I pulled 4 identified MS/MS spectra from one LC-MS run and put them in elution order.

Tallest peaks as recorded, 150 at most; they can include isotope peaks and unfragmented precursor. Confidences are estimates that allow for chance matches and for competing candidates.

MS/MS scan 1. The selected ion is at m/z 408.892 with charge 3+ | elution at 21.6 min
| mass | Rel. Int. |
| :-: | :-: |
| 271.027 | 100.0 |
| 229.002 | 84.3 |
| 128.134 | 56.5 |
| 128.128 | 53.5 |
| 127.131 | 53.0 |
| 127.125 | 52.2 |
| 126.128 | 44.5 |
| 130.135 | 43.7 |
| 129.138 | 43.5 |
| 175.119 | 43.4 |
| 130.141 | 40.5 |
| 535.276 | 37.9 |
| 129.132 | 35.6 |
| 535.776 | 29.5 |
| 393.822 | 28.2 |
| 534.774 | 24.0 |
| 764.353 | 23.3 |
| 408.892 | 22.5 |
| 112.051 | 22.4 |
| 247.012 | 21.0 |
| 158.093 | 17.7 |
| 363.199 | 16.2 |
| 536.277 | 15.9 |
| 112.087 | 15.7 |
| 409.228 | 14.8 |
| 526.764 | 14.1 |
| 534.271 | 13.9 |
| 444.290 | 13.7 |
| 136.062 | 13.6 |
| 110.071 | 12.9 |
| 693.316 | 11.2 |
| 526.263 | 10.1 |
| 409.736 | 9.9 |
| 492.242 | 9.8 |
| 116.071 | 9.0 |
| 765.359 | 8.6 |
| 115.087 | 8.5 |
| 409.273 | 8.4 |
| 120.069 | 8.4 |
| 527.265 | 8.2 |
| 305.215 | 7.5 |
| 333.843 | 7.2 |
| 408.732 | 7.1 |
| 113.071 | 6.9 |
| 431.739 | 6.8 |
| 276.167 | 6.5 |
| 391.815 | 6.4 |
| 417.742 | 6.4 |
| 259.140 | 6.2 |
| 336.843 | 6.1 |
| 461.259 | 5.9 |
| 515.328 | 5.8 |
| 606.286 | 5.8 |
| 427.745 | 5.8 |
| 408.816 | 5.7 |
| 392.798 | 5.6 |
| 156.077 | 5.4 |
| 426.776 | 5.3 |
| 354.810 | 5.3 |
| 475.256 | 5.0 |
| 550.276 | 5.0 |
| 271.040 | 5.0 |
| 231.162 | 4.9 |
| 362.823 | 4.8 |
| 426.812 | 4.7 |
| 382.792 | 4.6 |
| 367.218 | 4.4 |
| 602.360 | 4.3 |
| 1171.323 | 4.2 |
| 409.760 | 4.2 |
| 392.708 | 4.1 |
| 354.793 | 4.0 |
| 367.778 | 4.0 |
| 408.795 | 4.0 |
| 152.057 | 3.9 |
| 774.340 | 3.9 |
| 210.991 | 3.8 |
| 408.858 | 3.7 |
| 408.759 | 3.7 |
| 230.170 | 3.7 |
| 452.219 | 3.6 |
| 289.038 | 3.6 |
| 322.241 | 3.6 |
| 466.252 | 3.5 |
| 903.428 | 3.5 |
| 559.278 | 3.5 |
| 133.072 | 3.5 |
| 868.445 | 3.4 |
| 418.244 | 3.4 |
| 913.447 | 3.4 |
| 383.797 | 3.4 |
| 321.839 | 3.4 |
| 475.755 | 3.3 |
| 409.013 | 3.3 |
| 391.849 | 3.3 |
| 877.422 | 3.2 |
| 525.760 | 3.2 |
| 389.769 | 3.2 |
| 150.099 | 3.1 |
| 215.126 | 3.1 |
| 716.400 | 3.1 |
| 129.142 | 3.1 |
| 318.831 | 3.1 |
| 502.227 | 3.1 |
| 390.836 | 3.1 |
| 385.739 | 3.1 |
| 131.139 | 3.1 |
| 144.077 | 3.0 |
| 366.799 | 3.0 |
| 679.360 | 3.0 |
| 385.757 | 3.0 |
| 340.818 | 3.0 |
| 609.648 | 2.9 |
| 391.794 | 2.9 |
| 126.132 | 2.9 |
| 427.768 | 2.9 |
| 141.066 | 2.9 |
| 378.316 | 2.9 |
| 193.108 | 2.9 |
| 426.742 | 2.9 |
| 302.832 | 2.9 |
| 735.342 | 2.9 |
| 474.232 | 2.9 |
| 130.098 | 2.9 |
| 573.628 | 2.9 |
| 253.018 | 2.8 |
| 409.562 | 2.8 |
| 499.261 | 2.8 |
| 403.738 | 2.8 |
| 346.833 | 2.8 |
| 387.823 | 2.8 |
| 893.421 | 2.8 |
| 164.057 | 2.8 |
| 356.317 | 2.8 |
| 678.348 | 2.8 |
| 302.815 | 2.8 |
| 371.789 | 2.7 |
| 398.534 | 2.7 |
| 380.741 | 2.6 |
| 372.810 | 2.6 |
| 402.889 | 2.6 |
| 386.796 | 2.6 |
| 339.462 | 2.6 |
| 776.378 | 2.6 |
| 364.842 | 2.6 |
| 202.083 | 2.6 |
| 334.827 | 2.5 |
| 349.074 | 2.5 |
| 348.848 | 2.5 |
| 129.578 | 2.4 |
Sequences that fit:
1. (tmtpro)-RASNESTR: confident, 99%
Explained intensity: 46%; From protein: Transducin beta-like protein 2 (TBL2, Q9Y4P3); Residues the ladder does not order: none
Annotated peaks:
m/z 112.09: R-NH3 immonium
m/z 126.13: tag reporter
m/z 126.13: tag reporter
m/z 127.13: tag reporter
m/z 127.13: tag reporter
m/z 128.13: tag reporter
m/z 128.13: tag reporter
m/z 129.13: tag reporter
m/z 129.14: tag reporter
m/z 129.14: tag reporter
m/z 130.14: tag reporter
m/z 130.14: tag reporter
m/z 131.14: tag reporter
m/z 158.09: y1-NH3
m/z 175.12: y1
m/z 231.16: b1++
m/z 259.14: y2-NH3
m/z 276.17: y2
m/z 305.22: tag ion
m/z 363.20: y3
m/z 367.22: b4++
m/z 402.89: parent-H2O+++
m/z 408.89: parent+++
m/z 409.23: parent+++ 13C
m/z 409.56: parent+++ 13C2
m/z 431.74: b5++
m/z 466.25: b6-H2O++
m/z 474.23: y4-H2O
m/z 475.26: b6++
m/z 475.76: b6++ 13C
m/z 492.24: y4
m/z 515.33: b2-NH3
m/z 602.36: b3-NH3
m/z 606.29: y5
m/z 693.32: y6
m/z 716.40: b4-NH3
m/z 764.35: y7
m/z 765.36: y7 13C

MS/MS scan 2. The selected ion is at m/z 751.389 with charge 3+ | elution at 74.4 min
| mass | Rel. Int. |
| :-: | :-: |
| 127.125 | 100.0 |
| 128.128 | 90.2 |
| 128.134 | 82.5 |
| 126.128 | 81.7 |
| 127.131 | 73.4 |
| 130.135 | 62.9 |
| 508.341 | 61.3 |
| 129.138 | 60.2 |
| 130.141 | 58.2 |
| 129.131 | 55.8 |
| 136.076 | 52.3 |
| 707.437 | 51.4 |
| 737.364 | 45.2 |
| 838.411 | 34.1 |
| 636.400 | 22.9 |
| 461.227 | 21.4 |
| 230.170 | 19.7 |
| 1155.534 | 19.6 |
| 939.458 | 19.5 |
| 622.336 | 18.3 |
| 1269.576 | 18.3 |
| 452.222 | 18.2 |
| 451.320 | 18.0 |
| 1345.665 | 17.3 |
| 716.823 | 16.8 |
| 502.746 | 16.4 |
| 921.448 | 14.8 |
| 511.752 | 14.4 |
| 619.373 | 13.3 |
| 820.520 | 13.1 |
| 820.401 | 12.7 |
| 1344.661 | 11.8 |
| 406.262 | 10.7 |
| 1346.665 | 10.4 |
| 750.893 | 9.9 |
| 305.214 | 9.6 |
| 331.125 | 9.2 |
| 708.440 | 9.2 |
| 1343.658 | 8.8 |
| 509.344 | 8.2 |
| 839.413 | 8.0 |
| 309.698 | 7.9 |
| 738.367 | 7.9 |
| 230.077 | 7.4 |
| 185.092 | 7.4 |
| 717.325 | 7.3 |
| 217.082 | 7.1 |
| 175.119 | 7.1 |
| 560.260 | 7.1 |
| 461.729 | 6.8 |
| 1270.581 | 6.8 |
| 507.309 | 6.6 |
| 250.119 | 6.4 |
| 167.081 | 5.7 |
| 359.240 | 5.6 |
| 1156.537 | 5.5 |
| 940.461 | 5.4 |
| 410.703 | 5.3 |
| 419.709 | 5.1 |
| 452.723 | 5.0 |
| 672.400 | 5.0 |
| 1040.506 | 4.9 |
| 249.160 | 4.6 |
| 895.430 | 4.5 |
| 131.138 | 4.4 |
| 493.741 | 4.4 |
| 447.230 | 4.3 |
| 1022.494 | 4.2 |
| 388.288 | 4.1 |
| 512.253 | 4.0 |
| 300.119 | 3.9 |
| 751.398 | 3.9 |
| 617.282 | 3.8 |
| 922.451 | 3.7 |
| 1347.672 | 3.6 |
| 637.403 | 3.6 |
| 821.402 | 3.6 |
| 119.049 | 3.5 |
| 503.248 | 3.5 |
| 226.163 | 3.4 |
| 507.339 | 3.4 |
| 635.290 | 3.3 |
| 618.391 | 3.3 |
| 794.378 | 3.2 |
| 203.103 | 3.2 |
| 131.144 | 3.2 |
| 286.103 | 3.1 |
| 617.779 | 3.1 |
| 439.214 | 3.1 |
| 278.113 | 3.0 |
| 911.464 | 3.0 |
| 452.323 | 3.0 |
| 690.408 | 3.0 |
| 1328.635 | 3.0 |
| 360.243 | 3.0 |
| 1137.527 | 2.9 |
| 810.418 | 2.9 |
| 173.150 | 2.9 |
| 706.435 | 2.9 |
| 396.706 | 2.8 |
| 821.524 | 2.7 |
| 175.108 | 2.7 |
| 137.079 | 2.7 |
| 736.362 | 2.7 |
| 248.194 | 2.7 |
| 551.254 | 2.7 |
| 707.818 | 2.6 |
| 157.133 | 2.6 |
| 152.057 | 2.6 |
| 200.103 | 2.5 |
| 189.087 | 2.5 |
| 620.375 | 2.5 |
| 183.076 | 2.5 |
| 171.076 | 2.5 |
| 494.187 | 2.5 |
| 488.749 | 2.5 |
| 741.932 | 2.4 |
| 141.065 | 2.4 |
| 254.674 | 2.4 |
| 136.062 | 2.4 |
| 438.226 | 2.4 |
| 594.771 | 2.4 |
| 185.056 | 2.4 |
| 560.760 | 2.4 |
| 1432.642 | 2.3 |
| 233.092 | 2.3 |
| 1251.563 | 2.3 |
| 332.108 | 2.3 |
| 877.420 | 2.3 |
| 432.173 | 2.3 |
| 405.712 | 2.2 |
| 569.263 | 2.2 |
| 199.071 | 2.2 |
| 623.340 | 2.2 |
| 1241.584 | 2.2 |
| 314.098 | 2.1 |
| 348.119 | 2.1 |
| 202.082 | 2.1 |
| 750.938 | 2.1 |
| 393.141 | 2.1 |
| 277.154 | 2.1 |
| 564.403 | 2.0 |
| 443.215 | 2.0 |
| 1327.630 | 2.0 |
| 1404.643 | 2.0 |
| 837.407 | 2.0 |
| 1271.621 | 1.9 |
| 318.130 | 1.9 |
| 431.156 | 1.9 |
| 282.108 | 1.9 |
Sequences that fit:
1. (tmtpro)-TTDDTTTDNYIAQGK(tmtpro): confident, 99%
Explained intensity: 78%; From protein: tRNA (guanine(27)-N(2))-dimethyltransferase (TRMT1L, Q7Z2T5); Residues the ladder does not order: none
Annotated peaks:
m/z 126.13: tag reporter
m/z 127.13: tag reporter
m/z 127.13: tag reporter
m/z 128.13: tag reporter
m/z 128.13: tag reporter
m/z 129.13: tag reporter
m/z 129.14: tag reporter
m/z 130.14: tag reporter
m/z 130.14: tag reporter
m/z 131.14: tag reporter
m/z 131.14: tag reporter
m/z 136.08: Y immonium
m/z 137.08: Y immonium 13C
m/z 175.11: internal TT-CO
m/z 185.09: internal TT-H2O
m/z 189.09: internal TD-CO
m/z 199.07: internal TD-H2O
m/z 200.10: internal AQ
m/z 202.08: internal DN-CO
m/z 203.10: internal TT
m/z 217.08: internal TD
m/z 226.16: y1++
m/z 230.08: internal DN
m/z 249.16: internal YI-CO
m/z 250.12: internal NY-CO
m/z 254.67: y2++
m/z 277.15: internal YI
m/z 278.11: internal NY
m/z 300.12: internal DTT-H2O
m/z 305.21: tag ion
m/z 314.10: internal TDD-H2O
m/z 318.13: internal DTT
m/z 331.13: internal TDN
m/z 332.11: internal TDD
m/z 393.14: internal DNY
m/z 406.26: b1
m/z 432.17: internal TTDN
m/z 451.32: y1
m/z 452.32: y1 13C
m/z 494.19: internal TDNY
m/z 507.31: b2
m/z 508.34: y2
m/z 509.34: y2 13C
m/z 618.39: y3-H2O
m/z 619.37: y3-NH3
m/z 620.38: y3-NH3 13C
m/z 622.34: b3
m/z 623.34: b3 13C
m/z 636.40: y3
m/z 637.40: y3 13C
m/z 690.41: y4-NH3
m/z 707.44: y4
m/z 708.44: y4 13C
m/z 737.36: b4
m/z 738.37: b4 13C
m/z 810.42: a5
m/z 820.40: b5-H2O
m/z 820.52: y5
m/z 821.40: b5-H2O 13C
m/z 821.52: y5 13C
m/z 838.41: b5
m/z 839.41: b5 13C
m/z 911.46: a6
m/z 921.45: b6-H2O
m/z 922.45: b6-H2O 13C
m/z 939.46: b6
m/z 940.46: b6 13C
m/z 1022.49: b7-H2O
m/z 1040.51: b7
m/z 1137.53: b8-H2O
m/z 1155.53: b8
m/z 1156.54: b8 13C
m/z 1241.58: a9
m/z 1251.56: b9-H2O
m/z 1269.58: b9
m/z 1270.58: b9 13C
m/z 1404.64: a10
m/z 1432.64: b10

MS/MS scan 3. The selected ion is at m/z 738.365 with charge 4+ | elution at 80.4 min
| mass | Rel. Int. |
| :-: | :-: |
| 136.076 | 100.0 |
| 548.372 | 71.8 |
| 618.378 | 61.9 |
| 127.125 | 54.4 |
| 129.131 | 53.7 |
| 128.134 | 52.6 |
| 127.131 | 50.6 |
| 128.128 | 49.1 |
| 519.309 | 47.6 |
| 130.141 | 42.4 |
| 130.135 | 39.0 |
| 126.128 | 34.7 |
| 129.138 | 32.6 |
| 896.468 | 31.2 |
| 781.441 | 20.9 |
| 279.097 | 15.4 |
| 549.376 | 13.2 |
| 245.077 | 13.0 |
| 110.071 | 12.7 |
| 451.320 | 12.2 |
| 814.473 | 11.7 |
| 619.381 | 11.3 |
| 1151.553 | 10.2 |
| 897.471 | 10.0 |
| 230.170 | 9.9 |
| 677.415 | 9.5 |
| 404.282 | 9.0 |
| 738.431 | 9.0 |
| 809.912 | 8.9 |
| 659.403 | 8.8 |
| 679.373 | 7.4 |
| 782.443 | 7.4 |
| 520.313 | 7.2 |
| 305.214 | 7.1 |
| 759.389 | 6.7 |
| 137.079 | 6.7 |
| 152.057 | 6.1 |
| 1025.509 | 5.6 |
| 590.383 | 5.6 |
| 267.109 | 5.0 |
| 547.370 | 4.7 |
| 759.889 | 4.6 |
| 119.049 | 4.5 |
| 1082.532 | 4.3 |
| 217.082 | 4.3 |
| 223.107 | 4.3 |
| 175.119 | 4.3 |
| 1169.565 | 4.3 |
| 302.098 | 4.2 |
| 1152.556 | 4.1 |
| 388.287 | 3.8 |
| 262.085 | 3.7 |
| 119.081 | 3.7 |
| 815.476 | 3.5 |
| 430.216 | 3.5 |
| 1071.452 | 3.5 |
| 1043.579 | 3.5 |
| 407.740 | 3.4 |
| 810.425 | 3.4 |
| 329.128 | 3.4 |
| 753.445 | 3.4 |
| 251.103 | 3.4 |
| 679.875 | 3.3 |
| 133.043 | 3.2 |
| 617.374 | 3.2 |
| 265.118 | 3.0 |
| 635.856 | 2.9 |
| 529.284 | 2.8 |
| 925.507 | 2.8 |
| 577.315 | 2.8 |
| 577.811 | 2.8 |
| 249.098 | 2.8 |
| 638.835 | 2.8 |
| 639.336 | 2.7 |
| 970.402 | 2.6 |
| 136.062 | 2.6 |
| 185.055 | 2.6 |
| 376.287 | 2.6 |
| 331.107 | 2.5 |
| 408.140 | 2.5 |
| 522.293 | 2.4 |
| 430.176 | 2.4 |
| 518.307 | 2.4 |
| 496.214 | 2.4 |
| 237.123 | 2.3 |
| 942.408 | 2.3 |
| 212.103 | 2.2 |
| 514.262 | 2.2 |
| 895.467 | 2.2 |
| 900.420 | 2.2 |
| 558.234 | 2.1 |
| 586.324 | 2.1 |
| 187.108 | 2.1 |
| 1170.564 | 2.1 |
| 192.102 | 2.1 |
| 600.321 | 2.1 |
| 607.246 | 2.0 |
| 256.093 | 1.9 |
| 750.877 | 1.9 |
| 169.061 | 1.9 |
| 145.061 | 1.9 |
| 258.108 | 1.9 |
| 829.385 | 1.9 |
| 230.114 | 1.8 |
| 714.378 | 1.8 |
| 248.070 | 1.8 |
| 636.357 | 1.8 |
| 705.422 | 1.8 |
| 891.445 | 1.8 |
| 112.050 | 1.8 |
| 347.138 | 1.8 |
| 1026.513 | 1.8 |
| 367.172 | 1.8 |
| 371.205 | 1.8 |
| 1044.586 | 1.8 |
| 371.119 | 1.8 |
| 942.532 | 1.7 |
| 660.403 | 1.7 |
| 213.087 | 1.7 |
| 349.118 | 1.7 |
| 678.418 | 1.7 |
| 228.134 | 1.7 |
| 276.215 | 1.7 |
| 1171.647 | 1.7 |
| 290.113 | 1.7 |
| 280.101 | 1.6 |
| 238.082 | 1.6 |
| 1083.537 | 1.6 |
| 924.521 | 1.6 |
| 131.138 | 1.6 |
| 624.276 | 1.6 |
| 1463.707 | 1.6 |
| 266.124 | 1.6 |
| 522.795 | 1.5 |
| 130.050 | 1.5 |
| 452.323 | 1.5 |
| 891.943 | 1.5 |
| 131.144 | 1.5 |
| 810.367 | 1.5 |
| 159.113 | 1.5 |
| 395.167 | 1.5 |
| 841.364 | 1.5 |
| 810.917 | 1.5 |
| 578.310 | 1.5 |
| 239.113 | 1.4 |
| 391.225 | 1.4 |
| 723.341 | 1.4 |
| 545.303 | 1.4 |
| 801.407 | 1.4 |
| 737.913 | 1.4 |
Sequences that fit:
1. (tmtpro)-VDVYDEGSYTC(cam)SVQTQHEPK(tmtpro): confident, 99%
Explained intensity: 89%; From protein: Limbic system-associated membrane protein (LSAMP, Q13449); Residues the ladder does not order: none
Annotated peaks:
m/z 110.07: H immonium
m/z 126.13: tag reporter
m/z 127.13: tag reporter
m/z 127.13: tag reporter
m/z 128.13: tag reporter
m/z 128.13: tag reporter
m/z 129.13: tag reporter
m/z 129.14: tag reporter
m/z 130.14: tag reporter
m/z 130.14: tag reporter
m/z 131.14: tag reporter
m/z 131.14: tag reporter
m/z 133.04: C(cam) immonium
m/z 136.08: Y immonium
m/z 137.08: Y immonium 13C
m/z 145.06: internal GS
m/z 159.11: internal SV-CO
m/z 187.11: internal SV
m/z 212.10: internal QT-H2O
m/z 217.08: internal DE-CO
m/z 223.11: internal SY-CO
m/z 228.13: internal VQ
m/z 230.11: internal QT
m/z 237.12: internal YT-CO
m/z 239.11: internal HE-CO
m/z 245.08: internal DE
m/z 248.07: internal C(cam)S
m/z 249.10: internal HE-H2O
m/z 251.10: internal SY
m/z 262.09: internal TC(cam)
m/z 265.12: internal YT
m/z 266.12: internal QH
m/z 267.11: internal HE
m/z 279.10: internal YD
m/z 280.10: internal YD 13C
m/z 302.10: internal DEG
m/z 305.21: tag ion
m/z 329.13: internal C(cam)SV-H2O
m/z 331.11: internal TC(cam)S-H2O
m/z 347.14: internal C(cam)SV
m/z 349.12: internal TC(cam)S
m/z 367.17: internal TQH
m/z 376.29: a1
m/z 395.17: internal QHE
m/z 404.28: b1
m/z 407.74: y4++
m/z 408.14: internal YDE
m/z 451.32: y1
m/z 452.32: y1 13C
m/z 496.21: internal TQHE
m/z 519.31: b2
m/z 520.31: b2 13C
m/z 522.29: y6++
m/z 522.80: y6++ 13C
m/z 548.37: y2
m/z 549.38: y2 13C
m/z 577.32: y7-H2O++
m/z 577.81: y7-H2O++ 13C
m/z 578.31: y7-H2O++ 13C2
m/z 586.32: y7++
m/z 590.38: a3
m/z 618.38: b3
m/z 619.38: b3 13C
m/z 635.86: y8++
m/z 636.36: y8++ 13C
m/z 659.40: y3-H2O
m/z 660.40: y3-H2O 13C
m/z 677.42: y3
m/z 678.42: y3 13C
m/z 679.37: y9++
m/z 679.88: y9++ 13C
m/z 750.88: y10-NH3++
m/z 753.45: a4
m/z 759.39: y10++
m/z 759.89: y10++ 13C
m/z 781.44: b4
m/z 782.44: b4 13C
m/z 809.91: y11++
m/z 814.47: y4
m/z 815.48: y4 13C
m/z 891.45: y12++
m/z 891.94: y12++ 13C
m/z 896.47: b5
m/z 897.47: b5 13C
m/z 924.52: y5-H2O
m/z 925.51: y5-NH3
m/z 942.53: y5
m/z 1025.51: b6
m/z 1026.51: b6 13C
m/z 1043.58: y6
m/z 1044.59: y6 13C
m/z 1082.53: b7
m/z 1083.54: b7 13C
m/z 1151.55: b8-H2O
m/z 1152.56: b8-H2O 13C
m/z 1169.57: b8
m/z 1170.56: b8 13C
m/z 1171.65: y7

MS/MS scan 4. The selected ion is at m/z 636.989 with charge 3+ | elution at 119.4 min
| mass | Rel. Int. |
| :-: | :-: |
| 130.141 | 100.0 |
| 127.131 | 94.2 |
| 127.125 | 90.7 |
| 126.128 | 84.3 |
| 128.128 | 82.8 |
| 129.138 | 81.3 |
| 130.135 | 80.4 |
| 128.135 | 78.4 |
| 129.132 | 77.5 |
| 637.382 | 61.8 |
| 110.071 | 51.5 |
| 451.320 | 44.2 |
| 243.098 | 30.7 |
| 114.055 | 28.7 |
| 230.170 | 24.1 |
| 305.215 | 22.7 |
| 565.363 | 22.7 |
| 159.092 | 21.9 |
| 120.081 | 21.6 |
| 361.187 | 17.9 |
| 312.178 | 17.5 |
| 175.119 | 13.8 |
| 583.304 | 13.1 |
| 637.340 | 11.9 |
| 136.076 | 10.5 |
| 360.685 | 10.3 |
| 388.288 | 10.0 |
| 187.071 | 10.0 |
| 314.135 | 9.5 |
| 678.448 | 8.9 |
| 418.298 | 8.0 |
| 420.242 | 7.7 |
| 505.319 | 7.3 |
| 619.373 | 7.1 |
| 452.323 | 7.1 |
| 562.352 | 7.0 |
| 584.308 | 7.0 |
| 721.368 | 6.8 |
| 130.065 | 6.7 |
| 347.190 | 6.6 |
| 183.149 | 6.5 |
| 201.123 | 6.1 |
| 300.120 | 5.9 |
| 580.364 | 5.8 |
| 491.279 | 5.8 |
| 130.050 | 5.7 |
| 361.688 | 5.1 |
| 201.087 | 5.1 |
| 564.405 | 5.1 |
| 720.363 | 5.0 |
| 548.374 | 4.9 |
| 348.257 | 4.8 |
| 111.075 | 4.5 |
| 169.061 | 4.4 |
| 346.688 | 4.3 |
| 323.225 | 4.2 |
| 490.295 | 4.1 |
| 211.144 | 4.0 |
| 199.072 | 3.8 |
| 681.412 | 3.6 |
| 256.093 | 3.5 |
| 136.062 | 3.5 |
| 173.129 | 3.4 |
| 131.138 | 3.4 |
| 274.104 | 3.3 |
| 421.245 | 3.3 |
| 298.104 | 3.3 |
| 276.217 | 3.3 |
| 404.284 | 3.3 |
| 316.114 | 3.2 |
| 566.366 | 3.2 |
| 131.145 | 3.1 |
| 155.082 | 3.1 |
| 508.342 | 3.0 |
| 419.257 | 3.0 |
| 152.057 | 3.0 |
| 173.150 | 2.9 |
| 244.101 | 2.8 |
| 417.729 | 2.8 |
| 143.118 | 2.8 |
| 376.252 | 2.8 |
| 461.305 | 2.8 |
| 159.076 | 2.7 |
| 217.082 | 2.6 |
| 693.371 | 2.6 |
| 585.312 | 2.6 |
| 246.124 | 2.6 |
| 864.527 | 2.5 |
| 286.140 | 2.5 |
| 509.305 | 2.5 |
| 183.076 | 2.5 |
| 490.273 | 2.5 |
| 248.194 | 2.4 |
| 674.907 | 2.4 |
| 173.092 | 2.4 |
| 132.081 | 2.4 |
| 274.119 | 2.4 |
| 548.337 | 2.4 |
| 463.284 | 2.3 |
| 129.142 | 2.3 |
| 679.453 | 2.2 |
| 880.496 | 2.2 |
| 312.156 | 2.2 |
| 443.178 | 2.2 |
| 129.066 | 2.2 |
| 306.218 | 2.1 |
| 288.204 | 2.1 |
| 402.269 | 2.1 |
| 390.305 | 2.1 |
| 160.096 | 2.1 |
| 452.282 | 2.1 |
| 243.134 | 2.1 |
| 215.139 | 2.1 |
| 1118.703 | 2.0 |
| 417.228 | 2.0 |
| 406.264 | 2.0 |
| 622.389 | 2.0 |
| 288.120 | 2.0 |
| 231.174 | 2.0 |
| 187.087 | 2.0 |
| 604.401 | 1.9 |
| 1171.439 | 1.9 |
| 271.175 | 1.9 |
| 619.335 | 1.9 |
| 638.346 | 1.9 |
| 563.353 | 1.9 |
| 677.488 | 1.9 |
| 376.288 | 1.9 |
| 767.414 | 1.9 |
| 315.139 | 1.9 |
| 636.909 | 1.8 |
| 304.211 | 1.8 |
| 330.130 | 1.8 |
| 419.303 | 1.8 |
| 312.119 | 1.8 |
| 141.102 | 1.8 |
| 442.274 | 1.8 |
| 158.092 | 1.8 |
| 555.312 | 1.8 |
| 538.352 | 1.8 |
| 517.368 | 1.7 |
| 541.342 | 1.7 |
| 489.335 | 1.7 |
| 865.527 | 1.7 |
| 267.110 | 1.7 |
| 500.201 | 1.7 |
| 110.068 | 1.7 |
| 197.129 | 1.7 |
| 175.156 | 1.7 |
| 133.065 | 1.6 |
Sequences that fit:
1. (ac)-AEAEGESLESWLNK(tmtpro): confident, 99%
Explained intensity: 63%; From protein: ADP-ribosylation factor-binding protein GGA3 (GGA3, Q9NZ52); Residues the ladder does not order: E6-S10
Annotated peaks:
m/z 114.06: b1
m/z 126.13: tag reporter
m/z 127.13: tag reporter
m/z 127.13: tag reporter
m/z 128.13: tag reporter
m/z 128.14: tag reporter
m/z 129.13: tag reporter
m/z 129.14: tag reporter
m/z 129.14: tag reporter
m/z 130.14: tag reporter
m/z 130.14: tag reporter
m/z 131.14: tag reporter
m/z 131.15: tag reporter
m/z 159.09: W immonium
m/z 160.10: W immonium 13C
m/z 243.10: b2
m/z 244.10: b2 13C
m/z 256.09: internal GES-H2O
m/z 274.10: internal GES
m/z 286.14: a3
m/z 298.10: internal EGE-H2O
m/z 305.22: tag ion
m/z 306.22: tag ion 13C
m/z 312.12: internal EAE-H2O
m/z 314.14: b3
m/z 315.14: b3 13C
m/z 316.11: internal EGE
m/z 330.13: internal EAE
m/z 443.18: b4
m/z 451.32: y1
m/z 452.32: y1 13C
m/z 500.20: b5
m/z 548.34: y2-NH3
m/z 565.36: y2
m/z 566.37: y2 13C
m/z 678.45: y3
m/z 679.45: y3 13C
m/z 864.53: y4
m/z 865.53: y4 13C

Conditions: Organism of origin: Homo sapiens. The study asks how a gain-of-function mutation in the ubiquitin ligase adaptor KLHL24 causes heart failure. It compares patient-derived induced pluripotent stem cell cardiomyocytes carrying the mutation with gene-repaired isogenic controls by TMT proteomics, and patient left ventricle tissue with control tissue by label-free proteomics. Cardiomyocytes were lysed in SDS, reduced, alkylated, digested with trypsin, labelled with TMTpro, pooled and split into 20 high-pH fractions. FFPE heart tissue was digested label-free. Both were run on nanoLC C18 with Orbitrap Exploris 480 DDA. Proteins were digested with trypsin. Which instrument and fragmentation? Orbitrap Exploris 480 and HCD.